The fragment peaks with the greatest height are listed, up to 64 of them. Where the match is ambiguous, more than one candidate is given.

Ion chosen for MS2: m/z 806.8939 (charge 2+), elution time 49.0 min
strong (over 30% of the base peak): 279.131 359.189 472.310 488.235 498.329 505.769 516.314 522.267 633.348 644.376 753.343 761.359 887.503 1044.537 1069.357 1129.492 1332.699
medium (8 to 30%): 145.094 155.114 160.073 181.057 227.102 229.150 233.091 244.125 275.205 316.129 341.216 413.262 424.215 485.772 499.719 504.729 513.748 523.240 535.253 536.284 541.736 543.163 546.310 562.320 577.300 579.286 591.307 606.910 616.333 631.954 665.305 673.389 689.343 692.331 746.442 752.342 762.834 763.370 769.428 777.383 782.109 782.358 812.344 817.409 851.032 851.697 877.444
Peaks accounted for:
244.125,y2-17
359.189,a3
673.389,y6
812.344,b6
Putative peptide: KEEFYDQIEVANK, probability 0.60
Observed mass: 1611.773 Da

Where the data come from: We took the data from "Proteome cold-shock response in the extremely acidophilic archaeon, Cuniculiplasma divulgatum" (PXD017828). The material is from Cuniculiplasma divulgatum. Sample details: strain: S5 (JCM 30642T); material: cells; medium: modified DSMZ medium 88. The peptides result from digestion with trypsin.